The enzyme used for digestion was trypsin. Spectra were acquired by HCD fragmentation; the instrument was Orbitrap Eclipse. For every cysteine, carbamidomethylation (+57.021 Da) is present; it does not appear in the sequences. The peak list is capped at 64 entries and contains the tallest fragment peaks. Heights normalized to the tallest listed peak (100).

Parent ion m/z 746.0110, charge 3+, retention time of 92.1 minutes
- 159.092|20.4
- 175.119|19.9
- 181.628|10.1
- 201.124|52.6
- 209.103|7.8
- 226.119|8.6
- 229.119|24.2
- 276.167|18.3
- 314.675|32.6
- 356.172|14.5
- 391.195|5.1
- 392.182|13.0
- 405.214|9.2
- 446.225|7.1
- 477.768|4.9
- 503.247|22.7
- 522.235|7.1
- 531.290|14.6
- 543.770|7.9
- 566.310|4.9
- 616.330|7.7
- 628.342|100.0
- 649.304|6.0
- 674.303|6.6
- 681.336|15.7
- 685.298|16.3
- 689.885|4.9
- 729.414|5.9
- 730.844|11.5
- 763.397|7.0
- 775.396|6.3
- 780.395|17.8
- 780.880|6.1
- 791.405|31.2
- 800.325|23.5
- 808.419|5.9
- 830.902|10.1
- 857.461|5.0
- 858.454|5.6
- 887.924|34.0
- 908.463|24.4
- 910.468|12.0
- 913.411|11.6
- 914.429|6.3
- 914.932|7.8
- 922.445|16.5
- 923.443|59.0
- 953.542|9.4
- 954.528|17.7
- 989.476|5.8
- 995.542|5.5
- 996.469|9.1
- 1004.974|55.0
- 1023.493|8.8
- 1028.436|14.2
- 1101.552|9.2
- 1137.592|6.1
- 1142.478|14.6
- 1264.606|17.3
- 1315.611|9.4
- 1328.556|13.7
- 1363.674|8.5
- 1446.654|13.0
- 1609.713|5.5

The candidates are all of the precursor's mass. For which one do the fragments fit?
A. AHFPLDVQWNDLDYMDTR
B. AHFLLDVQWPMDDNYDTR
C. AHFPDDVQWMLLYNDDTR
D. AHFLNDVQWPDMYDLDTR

It's A: AHFPLDVQWNDLDYMDTR.

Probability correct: 99%
Peak identities: Imm-W at 159.09; y1 at 175.12; b2 at 209.10; y2 at 276.17; b3 at 356.17; y3 at 391.20; int. LDY at 392.18; b8-NH3^2 at 446.23; y4 at 522.24; b5 at 566.31; b6 at 681.34; y5 at 685.30; y6 at 800.33; b8 at 908.46; y7 at 913.41; y8 at 1028.44; y9 at 1142.48; y10 at 1328.56
Probable co-eluting peptide: GSVAGGAVYLVYDQELLGPSDK, charge 3, m/z 746.72; its peaks: y5 at 503.25; y6 at 616.33; y7 at 729.41; y8 at 858.45; b12 at 1137.59; y11 at 1264.61; y12 at 1363.67